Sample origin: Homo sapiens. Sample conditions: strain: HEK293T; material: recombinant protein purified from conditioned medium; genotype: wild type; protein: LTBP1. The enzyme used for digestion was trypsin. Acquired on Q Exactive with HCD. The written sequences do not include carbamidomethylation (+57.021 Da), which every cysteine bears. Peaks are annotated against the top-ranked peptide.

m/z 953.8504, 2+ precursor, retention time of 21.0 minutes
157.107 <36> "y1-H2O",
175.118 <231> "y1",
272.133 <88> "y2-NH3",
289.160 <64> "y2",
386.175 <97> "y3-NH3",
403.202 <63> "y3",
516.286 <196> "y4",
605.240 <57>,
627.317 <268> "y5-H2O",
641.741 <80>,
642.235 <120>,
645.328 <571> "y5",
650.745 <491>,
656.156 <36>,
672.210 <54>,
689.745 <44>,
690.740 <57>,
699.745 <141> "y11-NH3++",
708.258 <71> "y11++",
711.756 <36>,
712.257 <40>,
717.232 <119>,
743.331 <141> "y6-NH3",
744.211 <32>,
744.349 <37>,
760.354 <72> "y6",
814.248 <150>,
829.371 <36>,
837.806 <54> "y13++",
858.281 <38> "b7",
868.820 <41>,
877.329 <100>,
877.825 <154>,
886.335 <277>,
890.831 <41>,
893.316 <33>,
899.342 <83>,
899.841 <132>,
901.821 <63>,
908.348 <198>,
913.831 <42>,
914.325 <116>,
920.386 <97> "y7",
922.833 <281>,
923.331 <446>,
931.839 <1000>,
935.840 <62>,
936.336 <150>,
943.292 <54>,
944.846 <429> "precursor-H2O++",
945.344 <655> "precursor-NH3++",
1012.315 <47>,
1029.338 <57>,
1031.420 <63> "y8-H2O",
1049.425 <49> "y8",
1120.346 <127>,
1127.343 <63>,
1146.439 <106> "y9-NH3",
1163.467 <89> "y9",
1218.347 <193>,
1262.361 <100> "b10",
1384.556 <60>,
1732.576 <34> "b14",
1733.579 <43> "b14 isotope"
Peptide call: MTCVDVNECDELNNR plus a calcium ion in place of two protons (+37.947 Da), site not determined
Estimated confidence: 0.90
Other candidates: nothing close
Protein's organism: Homo sapiens